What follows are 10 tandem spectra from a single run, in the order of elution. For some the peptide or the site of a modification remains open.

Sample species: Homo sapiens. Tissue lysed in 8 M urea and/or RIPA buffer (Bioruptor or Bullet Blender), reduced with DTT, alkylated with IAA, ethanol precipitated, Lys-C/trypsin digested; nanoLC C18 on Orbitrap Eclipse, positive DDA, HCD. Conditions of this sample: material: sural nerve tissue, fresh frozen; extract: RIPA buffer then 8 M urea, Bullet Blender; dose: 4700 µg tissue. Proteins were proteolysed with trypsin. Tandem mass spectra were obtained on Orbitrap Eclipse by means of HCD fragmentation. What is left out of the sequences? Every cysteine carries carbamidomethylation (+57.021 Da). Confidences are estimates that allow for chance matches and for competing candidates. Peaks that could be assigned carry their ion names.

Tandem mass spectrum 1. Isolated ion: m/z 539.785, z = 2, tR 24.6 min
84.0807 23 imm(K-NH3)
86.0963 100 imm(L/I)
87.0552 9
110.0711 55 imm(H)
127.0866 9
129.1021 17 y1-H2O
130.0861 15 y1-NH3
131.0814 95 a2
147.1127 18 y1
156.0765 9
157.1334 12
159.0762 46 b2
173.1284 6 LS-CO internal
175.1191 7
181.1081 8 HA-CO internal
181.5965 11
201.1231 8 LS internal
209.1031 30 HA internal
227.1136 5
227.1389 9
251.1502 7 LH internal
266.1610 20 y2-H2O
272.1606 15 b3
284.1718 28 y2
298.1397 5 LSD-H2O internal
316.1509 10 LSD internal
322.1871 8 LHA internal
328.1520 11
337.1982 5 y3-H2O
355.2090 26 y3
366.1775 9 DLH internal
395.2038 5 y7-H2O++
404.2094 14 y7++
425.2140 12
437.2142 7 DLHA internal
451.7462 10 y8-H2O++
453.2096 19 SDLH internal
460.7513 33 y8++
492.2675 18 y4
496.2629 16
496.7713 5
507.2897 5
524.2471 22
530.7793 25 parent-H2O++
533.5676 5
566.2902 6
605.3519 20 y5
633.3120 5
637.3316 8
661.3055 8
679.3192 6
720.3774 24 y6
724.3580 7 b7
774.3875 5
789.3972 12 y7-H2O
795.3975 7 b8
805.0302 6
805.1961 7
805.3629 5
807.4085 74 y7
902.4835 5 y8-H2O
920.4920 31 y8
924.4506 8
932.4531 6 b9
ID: SALSDLHAHK (confidence 99%)
Molecular formula: C46H75N15O15
Monoisotopic mass: 1077.5567 Da
Cleavages seen: 8 of 9
From protein: Hemoglobin subunit alpha (HBA1, P69905)
Location: 82-91
Taxon: Homo sapiens

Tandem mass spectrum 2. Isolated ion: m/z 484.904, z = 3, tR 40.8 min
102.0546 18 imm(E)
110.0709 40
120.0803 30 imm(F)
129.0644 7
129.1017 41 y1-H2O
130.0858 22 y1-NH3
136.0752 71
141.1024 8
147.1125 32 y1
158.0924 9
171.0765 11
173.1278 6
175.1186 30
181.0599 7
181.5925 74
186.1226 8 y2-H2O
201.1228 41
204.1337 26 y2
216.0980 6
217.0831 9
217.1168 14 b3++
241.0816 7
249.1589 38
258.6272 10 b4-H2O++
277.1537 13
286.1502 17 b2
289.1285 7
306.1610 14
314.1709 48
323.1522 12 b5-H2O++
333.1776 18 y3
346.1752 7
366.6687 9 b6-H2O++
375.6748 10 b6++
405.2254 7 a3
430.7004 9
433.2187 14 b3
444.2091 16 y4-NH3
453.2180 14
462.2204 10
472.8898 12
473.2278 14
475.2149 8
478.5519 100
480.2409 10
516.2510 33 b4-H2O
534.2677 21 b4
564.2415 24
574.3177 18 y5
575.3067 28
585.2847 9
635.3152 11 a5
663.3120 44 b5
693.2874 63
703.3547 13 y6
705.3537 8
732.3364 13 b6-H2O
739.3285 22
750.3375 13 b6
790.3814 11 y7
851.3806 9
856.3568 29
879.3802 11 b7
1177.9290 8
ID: REFTESQ[+0.9840]LQEGK (confidence 70%) or REFTESQLQ[+0.9840]EGK (confidence 30%)
From protein: Transgelin (TAGLN, Q01995)
Location: 161-172
Taxon: Homo sapiens

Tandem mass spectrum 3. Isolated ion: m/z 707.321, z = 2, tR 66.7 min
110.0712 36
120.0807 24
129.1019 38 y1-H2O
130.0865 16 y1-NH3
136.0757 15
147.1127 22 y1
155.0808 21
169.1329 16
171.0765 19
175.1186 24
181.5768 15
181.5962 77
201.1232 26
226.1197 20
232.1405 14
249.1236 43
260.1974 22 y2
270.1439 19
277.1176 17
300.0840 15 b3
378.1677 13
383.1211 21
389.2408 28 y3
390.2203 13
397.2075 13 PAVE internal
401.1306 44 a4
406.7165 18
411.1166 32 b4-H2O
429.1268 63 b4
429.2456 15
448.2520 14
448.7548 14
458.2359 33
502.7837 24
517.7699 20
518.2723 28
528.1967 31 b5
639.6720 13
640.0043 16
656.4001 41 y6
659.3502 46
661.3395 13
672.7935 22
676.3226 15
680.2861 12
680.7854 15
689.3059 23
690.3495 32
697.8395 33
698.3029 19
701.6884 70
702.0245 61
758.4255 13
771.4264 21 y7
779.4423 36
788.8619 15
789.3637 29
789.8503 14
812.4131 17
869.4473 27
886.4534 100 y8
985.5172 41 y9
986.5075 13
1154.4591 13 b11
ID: SD[-18.0106]DEVDDPAVELK (confidence 40%) or SDD[-18.0106]EVDDPAVELK (confidence 30%) or S[-18.0106]DDEVDDPAVELK (confidence 15%) or another sequence or form (confidence 15%)
From protein: Collagen alpha-3(VI) chain (COL6A3, P12111)
Location: 1348-1360
Taxon: Homo sapiens

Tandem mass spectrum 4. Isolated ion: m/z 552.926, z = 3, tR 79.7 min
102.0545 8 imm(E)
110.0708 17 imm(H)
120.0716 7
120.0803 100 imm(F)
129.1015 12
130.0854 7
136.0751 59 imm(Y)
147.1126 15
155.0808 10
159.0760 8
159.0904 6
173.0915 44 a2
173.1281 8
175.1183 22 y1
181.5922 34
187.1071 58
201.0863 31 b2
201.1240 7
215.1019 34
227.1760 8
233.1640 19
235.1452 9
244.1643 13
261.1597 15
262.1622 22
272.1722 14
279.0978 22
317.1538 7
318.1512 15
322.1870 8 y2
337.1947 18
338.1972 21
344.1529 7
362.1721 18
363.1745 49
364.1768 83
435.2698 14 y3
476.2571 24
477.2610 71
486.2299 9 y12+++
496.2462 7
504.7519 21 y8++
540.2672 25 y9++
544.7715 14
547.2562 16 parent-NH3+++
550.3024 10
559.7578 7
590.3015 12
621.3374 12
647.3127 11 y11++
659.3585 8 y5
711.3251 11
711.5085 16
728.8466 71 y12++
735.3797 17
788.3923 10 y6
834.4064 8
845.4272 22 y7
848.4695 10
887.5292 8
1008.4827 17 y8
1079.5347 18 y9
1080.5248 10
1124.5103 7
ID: AEYDVAYGESHLFR (confidence 99%)
Molecular formula: C75H105N19O24
Monoisotopic mass: 1655.7580 Da
Cleavages seen: 10 of 13
From protein: Collagen alpha-1(VI) chain (COL6A1, P12109)
Location: 992-1005
Taxon: Homo sapiens

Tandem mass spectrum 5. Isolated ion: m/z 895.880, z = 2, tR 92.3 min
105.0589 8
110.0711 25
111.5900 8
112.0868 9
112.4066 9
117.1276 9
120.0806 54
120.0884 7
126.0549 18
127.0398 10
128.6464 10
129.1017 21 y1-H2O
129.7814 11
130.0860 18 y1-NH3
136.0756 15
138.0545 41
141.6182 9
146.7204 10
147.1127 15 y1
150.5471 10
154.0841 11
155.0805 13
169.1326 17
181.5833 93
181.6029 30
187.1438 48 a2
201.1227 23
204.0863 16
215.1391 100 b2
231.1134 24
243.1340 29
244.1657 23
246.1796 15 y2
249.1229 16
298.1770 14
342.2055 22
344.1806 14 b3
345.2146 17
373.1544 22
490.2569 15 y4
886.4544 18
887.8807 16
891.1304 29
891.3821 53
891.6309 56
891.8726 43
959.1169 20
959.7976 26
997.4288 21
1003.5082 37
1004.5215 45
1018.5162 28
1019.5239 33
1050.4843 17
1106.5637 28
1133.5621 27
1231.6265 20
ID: TLESMM[+15.9949]ACCLSDEVK via the M+1 peak (confidence 40%) or TLESM[+15.9949]MACCLSDEVK via the M+1 peak (confidence 15%) or another sequence or form (confidence 45%)

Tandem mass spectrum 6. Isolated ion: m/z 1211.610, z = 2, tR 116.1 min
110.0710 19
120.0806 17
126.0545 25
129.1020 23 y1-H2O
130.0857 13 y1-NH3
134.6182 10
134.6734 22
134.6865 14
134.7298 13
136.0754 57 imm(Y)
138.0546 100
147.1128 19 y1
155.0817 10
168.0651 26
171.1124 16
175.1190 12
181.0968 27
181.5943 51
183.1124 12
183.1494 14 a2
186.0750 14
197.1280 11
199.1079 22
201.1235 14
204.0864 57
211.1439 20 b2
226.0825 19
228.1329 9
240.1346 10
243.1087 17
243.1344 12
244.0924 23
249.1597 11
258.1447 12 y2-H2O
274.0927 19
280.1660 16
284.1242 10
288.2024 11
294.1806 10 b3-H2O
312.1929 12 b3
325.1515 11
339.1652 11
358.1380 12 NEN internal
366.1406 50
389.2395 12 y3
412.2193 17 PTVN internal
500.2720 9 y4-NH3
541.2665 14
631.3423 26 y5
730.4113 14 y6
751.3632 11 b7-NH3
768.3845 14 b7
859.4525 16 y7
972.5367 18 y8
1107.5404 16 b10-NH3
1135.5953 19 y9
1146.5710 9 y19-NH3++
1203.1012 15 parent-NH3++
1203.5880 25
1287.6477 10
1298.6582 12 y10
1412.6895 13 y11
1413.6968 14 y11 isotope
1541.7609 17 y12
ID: IPTVNENLENYYLEVNQLEK (confidence 99%)
Molecular formula: C108H168N26O37
Monoisotopic mass: 2421.2064 Da
Cleavages seen: 13 of 19
From protein: Lumican (LUM, P51884)
Location: 269-288
Taxon: Homo sapiens

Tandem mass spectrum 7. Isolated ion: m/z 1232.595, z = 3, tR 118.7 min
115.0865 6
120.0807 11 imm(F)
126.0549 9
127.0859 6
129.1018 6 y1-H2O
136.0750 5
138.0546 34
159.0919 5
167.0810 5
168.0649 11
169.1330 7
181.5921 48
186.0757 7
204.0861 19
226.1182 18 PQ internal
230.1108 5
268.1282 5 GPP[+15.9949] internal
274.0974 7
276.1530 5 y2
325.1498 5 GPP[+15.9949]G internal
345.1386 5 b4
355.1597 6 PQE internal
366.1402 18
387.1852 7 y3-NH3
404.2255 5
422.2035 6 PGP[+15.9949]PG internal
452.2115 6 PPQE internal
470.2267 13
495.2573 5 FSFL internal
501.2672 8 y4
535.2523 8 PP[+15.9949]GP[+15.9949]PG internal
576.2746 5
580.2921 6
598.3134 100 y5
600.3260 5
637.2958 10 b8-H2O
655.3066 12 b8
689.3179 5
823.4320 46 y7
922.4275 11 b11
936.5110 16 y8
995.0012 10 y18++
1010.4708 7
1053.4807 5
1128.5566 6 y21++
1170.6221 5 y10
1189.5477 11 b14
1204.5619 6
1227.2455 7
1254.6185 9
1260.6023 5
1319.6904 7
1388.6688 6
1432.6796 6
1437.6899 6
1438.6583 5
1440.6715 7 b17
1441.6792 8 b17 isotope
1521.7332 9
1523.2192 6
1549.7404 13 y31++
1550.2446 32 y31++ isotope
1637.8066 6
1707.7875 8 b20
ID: TGDAGPVGPP[+15.9949]GP[+15.9949]PGPPGP[+15.9949]PGPPSAGFDFSFLPQPPQEK (confidence 10%) or TGDAGPVGP[+15.9949]PGPP[+15.9949]GPPGP[+15.9949]PGPPSAGFDFSFLPQPPQEK (confidence 10%) or TGDAGPVGP[+15.9949]PGP[+15.9949]PGPPGPP[+15.9949]GPPSAGFDFSFLPQPPQEK (confidence 10%) or another sequence or form (confidence 70%)

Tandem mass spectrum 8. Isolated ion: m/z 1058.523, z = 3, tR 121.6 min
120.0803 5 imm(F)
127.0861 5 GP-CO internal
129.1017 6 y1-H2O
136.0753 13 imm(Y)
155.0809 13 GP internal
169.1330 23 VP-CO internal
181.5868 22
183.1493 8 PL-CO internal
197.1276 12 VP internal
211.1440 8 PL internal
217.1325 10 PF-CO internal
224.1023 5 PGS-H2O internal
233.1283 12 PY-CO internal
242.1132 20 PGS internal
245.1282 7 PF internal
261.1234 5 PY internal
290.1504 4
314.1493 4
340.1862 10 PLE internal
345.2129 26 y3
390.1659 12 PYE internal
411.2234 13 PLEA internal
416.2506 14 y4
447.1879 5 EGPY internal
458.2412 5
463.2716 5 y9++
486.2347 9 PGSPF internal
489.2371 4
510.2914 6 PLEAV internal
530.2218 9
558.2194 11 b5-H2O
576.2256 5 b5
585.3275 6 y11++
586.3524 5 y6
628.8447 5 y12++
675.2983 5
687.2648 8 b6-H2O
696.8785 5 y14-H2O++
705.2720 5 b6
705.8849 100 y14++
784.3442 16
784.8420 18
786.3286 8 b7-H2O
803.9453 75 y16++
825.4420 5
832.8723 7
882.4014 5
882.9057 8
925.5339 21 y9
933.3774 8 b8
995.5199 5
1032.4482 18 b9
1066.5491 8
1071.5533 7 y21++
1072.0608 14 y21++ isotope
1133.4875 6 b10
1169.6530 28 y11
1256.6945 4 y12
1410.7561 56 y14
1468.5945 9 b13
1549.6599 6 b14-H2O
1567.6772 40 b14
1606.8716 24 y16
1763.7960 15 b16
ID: EEGPYEVEVTYDGVPVPGSPFPLEAVAPTK (confidence 90%)
Molecular formula: C146H217N31O48
Monoisotopic mass: 3172.5492 Da
Cleavages seen: 14 of 29
From protein: Filamin-A (FLNA, P21333)
Location: 1037-1066
Taxon: Homo sapiens

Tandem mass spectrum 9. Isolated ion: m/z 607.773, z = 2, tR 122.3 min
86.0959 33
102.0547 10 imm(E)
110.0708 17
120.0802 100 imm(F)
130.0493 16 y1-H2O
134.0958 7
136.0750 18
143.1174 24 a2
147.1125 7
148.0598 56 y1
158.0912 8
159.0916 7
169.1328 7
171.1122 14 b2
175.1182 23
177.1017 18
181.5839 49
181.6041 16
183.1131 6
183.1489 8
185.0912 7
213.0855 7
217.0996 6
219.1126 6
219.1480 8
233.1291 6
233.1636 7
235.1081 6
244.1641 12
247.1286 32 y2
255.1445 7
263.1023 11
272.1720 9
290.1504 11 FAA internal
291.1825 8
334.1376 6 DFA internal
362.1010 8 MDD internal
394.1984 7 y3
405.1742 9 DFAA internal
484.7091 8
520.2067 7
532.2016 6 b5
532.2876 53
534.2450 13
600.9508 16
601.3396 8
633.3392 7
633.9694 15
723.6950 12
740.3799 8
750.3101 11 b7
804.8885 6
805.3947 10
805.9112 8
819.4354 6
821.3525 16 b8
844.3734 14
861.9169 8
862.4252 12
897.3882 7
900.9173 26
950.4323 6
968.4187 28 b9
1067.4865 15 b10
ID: AVMDDFAAFVE (confidence 99%)
Molecular formula: C55H79N11O18S
Monoisotopic mass: 1213.5325 Da
Cleavages seen: 6 of 10
From protein: Albumin (ALB, P02768)
Location: 570-580
Taxon: Homo sapiens

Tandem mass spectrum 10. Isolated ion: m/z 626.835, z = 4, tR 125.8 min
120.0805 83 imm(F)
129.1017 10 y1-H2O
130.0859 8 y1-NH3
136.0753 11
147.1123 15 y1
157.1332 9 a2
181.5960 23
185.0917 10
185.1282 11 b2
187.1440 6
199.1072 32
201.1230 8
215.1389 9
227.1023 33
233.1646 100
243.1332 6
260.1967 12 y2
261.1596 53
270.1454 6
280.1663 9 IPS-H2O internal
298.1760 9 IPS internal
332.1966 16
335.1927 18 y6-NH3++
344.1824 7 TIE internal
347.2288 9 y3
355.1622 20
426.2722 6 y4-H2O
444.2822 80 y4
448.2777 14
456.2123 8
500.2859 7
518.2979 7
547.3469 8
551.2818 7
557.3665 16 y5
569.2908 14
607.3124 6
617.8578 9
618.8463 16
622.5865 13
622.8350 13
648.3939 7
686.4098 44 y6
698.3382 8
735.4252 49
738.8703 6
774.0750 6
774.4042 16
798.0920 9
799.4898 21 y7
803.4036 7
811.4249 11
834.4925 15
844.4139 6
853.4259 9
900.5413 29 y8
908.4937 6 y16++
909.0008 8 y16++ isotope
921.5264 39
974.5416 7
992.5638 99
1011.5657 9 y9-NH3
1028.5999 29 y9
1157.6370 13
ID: IADFELPTIIVPEQTIEIPSIK and a calcium ion in place of two protons (+37.947 Da), position not fixed by the fragments (confidence 90%)
From protein: Apolipoprotein B-100 (APOB, P04114)
Location: 3847-3868
Taxon: Homo sapiens